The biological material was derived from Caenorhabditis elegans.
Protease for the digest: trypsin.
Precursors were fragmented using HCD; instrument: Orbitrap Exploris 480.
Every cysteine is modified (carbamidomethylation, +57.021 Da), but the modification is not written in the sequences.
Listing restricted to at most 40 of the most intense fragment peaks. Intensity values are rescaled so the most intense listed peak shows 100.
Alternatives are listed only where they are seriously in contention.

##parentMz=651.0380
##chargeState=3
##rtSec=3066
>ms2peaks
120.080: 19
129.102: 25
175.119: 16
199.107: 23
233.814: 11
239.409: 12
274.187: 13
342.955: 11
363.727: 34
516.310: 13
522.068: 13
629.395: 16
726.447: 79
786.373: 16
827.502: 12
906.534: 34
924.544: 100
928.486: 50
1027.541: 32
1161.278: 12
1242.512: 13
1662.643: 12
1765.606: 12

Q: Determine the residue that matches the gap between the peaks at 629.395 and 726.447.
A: The observed gap, 97.052, agrees with the residue mass of proline (P), 97.053.

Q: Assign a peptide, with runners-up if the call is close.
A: KLPQEFANVPTPILEVR (near certain, 99%)

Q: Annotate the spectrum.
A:
175.119 → y1 +R
274.187 → y2 +V
516.310 → y4 +LE
629.395 → y5 +I
726.447 → y6 +P
363.727 → y6^2+
827.502 → y7 +T
924.544 → y8 +P
928.486 → b8
1027.541 → b9 +V
906.534 → y8-H2O
199.107 → internal PT
120.080 → F immonium

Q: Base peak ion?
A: That's y8 at m/z 924.544, in other words the last 8 residues (PTPILEVR), charge 1+.